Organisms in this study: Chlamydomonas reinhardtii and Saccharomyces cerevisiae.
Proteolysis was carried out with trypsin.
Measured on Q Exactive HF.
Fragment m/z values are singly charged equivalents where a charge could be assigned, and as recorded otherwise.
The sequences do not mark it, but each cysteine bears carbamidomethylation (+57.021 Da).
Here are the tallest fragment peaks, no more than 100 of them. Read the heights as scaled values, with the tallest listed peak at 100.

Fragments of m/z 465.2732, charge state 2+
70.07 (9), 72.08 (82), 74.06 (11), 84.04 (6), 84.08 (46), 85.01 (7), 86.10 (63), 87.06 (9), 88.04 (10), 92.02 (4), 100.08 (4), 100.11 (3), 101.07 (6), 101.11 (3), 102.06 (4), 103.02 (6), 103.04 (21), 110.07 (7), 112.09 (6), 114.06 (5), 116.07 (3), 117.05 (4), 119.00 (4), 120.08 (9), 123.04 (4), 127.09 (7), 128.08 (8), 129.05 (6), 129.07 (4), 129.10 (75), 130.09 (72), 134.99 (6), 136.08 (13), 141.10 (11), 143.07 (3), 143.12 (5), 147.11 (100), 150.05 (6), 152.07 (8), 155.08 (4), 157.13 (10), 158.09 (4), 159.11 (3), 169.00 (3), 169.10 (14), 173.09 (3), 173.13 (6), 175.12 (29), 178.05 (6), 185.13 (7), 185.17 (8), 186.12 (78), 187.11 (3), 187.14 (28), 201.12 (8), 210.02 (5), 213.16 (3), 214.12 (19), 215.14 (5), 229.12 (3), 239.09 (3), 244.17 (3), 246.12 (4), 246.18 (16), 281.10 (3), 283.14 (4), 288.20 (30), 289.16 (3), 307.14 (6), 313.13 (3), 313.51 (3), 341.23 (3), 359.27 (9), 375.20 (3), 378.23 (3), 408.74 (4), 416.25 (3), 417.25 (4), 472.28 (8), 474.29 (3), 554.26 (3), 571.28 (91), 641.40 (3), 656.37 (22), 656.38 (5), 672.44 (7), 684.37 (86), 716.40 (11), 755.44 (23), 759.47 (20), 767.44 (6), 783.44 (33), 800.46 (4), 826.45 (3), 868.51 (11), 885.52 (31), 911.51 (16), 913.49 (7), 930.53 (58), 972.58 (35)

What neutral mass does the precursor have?
The neutral mass is 928.532 Da, from (m/z − 1.00728) × 2.

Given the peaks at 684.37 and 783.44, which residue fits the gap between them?
Spacing 99.07 -> valine (V), residue mass 99.07.

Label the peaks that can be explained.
{"y1 +K": 147.11, "y2 +V": 246.18, "y3 +L": 359.27, "y4 +D": 474.29, "b2 +LA": 185.13, "b3 +R": 341.23, "b5 +DD": 571.28, "b6 +L": 684.37, "b7 +V": 783.44, "y1-H2O": 129.10, "y1-NH3": 130.09, "b5-NH3": 554.26, "a2": 157.13, "a6": 656.37, "a7": 755.44, "imm(V)": 72.08, "imm(K-NH3)": 84.08, "imm(L/I)": 86.10, "imm(D)": 88.04, "imm(K)": 101.11, "imm(R-NH3)": 112.09}

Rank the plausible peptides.
LARDDLVK (0.99)

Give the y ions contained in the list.
y1, y2, y3 and y4.

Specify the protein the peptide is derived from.
Putative proline--tRNA ligase YHR020W (YHR020W, P38708, Saccharomyces cerevisiae), residues 68 to 75.

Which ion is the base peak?
m/z 147.11 = y1; the last residue (K), charge 1+.

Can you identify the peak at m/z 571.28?
The peak at m/z 571.28 is b5: the first 5 residues (LARDD), charge 1+.